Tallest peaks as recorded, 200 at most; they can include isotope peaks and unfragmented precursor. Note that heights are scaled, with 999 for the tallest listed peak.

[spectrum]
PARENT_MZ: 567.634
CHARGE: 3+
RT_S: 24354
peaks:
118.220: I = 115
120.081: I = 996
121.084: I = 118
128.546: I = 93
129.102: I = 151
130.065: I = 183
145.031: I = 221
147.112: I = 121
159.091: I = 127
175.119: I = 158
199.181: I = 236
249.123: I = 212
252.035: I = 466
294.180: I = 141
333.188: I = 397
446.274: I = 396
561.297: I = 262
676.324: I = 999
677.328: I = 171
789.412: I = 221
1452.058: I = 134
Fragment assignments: 175.119 = y1 +R; 333.188 = y3 +AS; 446.274 = y4 +I; 561.297 = y5 +D; 676.324 = y6 +D; 789.412 = y7 +I; 199.181 = a2; 159.091 = imm(W); 677.328 = y6 isotope
First choice: LLDGVDWLIDDIASR, 0.90
Elemental formula: C76H121N19O25; Matched intensity: 50%; Cleavages seen: 6 of 14; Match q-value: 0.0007; From protein: ADP-ribosylation factor-like protein 2 (TRIADDRAFT_63594, B3RKL6); Residues: 149-163; Order not fixed by the main ion series: L1-L8, A13-S14

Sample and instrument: Material from Trichoplax sp. H2 was analysed. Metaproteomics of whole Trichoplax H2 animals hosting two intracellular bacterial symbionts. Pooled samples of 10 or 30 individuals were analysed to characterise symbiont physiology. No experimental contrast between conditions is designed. Sample details: material: whole animals. Proteins were digested with trypsin. Data were collected with HCD fragmentation on Q Exactive.